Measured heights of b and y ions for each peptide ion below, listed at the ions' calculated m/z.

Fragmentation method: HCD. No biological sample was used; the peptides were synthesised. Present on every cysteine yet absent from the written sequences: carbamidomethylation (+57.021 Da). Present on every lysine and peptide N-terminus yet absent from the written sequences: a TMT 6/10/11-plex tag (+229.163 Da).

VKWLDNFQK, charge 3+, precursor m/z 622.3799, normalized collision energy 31
329.239 6 <b(1)>
343.752 11 <b(2)^2+>
376.276 16 <y(1)>
436.792 18 <b(3)^2+>
493.334 25 <b(4)^2+>
504.334 18 <y(2)>
550.847 100 <b(5)^2+>
607.869 21 <b(6)^2+>
651.403 11 <y(3)>
681.403 17 <b(7)^2+>
686.497 1 <b(2)>
745.432 12 <b(8)^2+>
765.446 49 <y(4)>
768.951 15 <y(8)^2+>
872.576 1 <b(3)>
880.473 21 <y(5)>
985.660 2 <b(4)>
993.557 6 <y(6)>
1100.687 5 <b(5)>
1179.636 4 <y(7)>
1214.730 3 <b(6)>
1361.798 1 <b(7)>

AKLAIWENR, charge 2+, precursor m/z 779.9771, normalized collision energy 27
175.119 48 <y(1)>
289.162 100 <y(2)>
301.207 13 <b(1)>
418.204 6 <y(3)>
421.797 31 <b(4)^2+>
478.339 35 <b(5)^2+>
571.379 21 <b(6)^2+>
604.284 16 <y(4)>
629.877 12 <y(8)^2+>
635.900 33 <b(7)^2+>
658.465 28 <b(2)>
692.921 23 <b(8)^2+>
717.368 11 <y(5)>
788.405 18 <y(6)>
842.586 42 <b(4)>
901.489 20 <y(7)>
955.670 46 <b(5)>
1141.750 20 <b(6)>
1258.747 14 <y(8)>
1270.792 52 <b(7)>
1384.835 51 <b(8)>

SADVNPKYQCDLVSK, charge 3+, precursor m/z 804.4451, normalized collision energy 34
317.202 25 <b(1)>
376.276 40 <y(1)>
388.239 15 <b(2)>
463.308 55 <y(2)>
503.266 100 <b(3)>
562.376 30 <y(3)>
585.848 40 <b(7)^2+>
602.335 30 <b(4)>
667.379 25 <b(8)^2+>
675.460 50 <y(4)>
716.378 55 <b(5)>
731.409 20 <b(9)^2+>
790.487 15 <y(5)>
811.424 5 <b(10)^2+>
848.479 35 <y(10)^2+>
868.938 45 <b(11)^2+>
905.500 5 <y(11)^2+>
925.480 10 <b(12)^2+>
950.518 15 <y(6)>
955.034 20 <y(12)^2+>
975.014 10 <b(13)^2+>
1078.576 10 <y(7)>

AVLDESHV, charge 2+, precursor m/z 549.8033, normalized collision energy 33
255.145 100 <y(2)>
301.207 18 <b(1)>
342.177 33 <y(3)>
400.276 33 <b(2)>
471.220 9 <y(4)>
491.264 13 <b(7)^2+>
513.360 20 <b(3)>
586.247 3 <y(5)>
628.387 77 <b(4)>
757.429 52 <b(5)>
844.461 73 <b(6)>

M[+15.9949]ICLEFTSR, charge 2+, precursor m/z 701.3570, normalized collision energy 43
175.119 100 <y(1)>
262.151 25 <y(2)>
363.199 13 <y(3)>
377.206 11 <b(1)>
490.290 7 <b(2)>
510.267 56 <y(4)>
639.310 9 <y(5)>
650.320 9 <b(3)>
752.394 14 <y(6)>
763.404 5 <b(4)>
892.447 5 <b(5)>
912.424 10 <y(7)>
1025.508 12 <y(8)>
1140.563 2 <b(7)>

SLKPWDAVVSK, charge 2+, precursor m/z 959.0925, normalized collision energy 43
317.202 71 <b(1)>
376.276 55 <y(1)>
430.286 50 <b(2)>
463.308 75 <y(2)>
562.376 48 <y(3)>
593.355 41 <b(6)^2+>
628.874 16 <b(7)^2+>
661.445 13 <y(4)>
732.482 50 <y(5)>
787.544 100 <b(3)>
847.509 16 <y(6)>
1033.588 7 <y(7)>
1070.676 6 <b(5)>
1130.641 37 <y(8)>
1185.703 49 <b(6)>
1256.740 16 <b(7)>
1355.809 9 <b(8)>

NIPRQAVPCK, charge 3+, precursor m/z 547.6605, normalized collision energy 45
317.183 7 <y(3)^2+>
344.213 77 <b(1)>
355.729 31 <b(4)^2+>
376.276 46 <y(1)>
419.758 11 <b(5)^2+>
455.277 17 <b(6)^2+>
457.297 100 <b(2)>
504.811 6 <b(7)^2+>
536.306 41 <y(2)>
553.338 5 <b(8)^2+>
554.350 4 <b(3)>
592.842 5 <y(8)^2+>
633.359 91 <y(3)>
649.384 2 <y(9)^2+>
710.451 8 <b(4)>
732.428 7 <y(4)>
803.465 4 <y(5)>
838.510 3 <b(5)>
909.547 7 <b(6)>
931.523 2 <y(6)>
1008.615 5 <b(7)>

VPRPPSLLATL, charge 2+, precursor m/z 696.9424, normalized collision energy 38
132.102 10 <y(1)>
233.150 48 <y(2)>
304.187 4 <y(3)>
329.239 100 <b(1)>
388.753 1 <b(5)^2+>
417.271 1 <y(4)>
432.269 11 <b(6)^2+>
488.811 24 <b(7)^2+>
545.353 57 <b(8)^2+>
580.871 74 <b(9)^2+>
582.393 10 <b(3)>
617.387 45 <y(6)>
631.395 49 <b(10)^2+>
811.492 14 <y(8)>
863.530 3 <b(6)>
967.594 2 <y(9)>
976.614 9 <b(7)>
1064.646 83 <y(10)>
1089.698 8 <b(8)>
1160.735 12 <b(9)>
1261.783 1 <b(10)>

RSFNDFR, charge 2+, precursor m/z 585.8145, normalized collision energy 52
175.119 76 <y(1)>
322.187 100 <y(2)>
367.711 4 <b(4)^2+>
386.271 7 <b(1)>
425.224 4 <b(5)^2+>
473.303 2 <b(2)>
620.372 2 <b(3)>
734.415 5 <b(4)>
785.358 2 <y(6)>
849.442 2 <b(5)>